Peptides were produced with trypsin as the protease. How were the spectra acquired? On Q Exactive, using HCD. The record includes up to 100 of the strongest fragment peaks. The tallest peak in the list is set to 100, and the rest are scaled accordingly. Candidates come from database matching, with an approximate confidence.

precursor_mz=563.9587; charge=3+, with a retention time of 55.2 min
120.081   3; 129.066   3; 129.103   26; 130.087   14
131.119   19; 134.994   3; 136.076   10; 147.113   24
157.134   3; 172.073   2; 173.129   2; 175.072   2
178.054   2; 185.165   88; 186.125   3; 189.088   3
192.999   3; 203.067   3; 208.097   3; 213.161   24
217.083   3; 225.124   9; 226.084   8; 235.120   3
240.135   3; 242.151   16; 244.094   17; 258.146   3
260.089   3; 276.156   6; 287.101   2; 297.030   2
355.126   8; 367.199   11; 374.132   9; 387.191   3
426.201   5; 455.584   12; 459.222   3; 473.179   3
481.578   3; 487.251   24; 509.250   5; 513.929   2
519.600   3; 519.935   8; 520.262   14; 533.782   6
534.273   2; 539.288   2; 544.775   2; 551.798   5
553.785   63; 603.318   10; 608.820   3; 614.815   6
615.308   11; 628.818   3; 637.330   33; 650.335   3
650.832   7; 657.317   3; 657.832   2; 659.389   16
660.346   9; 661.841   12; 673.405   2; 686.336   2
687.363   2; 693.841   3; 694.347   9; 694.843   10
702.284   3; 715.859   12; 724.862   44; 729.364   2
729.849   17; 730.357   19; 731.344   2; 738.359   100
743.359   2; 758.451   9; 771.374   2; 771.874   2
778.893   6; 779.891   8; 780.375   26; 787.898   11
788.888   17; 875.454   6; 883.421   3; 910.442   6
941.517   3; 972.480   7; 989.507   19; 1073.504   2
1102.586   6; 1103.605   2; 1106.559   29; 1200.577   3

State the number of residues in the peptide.
The peptide is 15 residues long.

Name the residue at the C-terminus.
Lysine (K).

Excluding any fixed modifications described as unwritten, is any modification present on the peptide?
No, none to report.

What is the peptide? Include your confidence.
IQENVPVGTRNDGYK
Chance of being right: 99%

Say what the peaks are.
129.10 = y1-H2O+, 130.09 = y1-NH3+, 136.08 = imm Y, 147.11 = y1+, 225.12 = b2-NH3+, 240.14 = internal VGT-H2O, 242.15 = b2+, 258.15 = internal VGT, 287.10 = internal NDG, 367.20 = y3+, 539.29 = b10-NH3++, 544.78 = y10-H2O++, 553.79 = y10++, 603.32 = y11++, 660.35 = y12++, 715.86 = y13-H2O++, 724.86 = y13++, 779.89 = y14-H2O++, 780.38 = y14-NH3++, 788.89 = y14++, 910.44 = y8+, 1106.56 = y10+

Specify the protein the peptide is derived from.
Desmocollin-2 (Dsc2, P55292), residues 480 to 494.